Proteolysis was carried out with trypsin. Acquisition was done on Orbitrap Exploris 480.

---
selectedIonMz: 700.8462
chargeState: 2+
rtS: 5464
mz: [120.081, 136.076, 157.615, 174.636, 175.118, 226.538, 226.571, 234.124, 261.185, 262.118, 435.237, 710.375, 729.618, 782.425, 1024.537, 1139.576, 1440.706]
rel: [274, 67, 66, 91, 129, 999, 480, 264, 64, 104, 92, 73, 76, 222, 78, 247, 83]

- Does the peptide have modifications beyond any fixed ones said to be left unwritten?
  No.

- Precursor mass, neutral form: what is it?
  Using (m/z − 1.00728) × 2, the mass is 1399.678 Da.

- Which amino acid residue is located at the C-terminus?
  R = arginine.

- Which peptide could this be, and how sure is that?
  NFDELFSLPYR
Assignment confidence: near certain, 99%
Other candidates: none

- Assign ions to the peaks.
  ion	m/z
Imm-F	120.08
Imm-Y	136.08
y1	175.12
a2	234.12
b2	262.12
y3	435.24
y6	782.43
y8	1024.54
y9	1139.58

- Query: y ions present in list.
  y1, y3, y6, y8 and y9.